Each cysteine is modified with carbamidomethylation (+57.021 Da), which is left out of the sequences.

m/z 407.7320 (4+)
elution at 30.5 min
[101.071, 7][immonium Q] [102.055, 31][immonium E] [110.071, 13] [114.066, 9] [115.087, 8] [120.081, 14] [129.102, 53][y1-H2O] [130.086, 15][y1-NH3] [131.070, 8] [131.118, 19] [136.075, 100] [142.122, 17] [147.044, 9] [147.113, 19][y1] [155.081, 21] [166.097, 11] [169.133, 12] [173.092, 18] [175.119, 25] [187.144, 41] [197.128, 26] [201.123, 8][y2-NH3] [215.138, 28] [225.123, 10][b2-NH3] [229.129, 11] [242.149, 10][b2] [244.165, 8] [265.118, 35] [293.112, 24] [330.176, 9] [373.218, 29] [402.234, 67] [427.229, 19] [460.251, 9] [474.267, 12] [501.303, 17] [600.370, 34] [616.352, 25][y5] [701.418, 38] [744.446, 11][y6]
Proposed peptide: LQAEIDTLKNQRAK
Assignment confidence: 90%
Modifications: none
Elemental formula: C69H122N22O23
Error: -3.9 ppm
Matched intensity: 21%
Bond coverage: 4 of 13
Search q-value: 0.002
Precursor neutral mass: 1626.899 Da
Residues whose order the peaks leave open: L1-Q2, A3-L8, N10-A13
Probable co-eluting peptide: ITVVPSAK (2+, m/z 407.75): 215.138 [b2], 402.234 [y4], 501.303 [y5], 600.370 [y6], 701.418 [y7]

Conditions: The specimen is from Mus musculus. The sample: strain: Fh1-/- clone 1 cell line; material: cells; genotype: Fh1 knockout; time: 48 hours culture; extract: RIME immunoprecipitation, on-bead tryptic digest. The protease used was trypsin. Fragmentation was carried out by HCD, with Q Exactive HF as the instrument.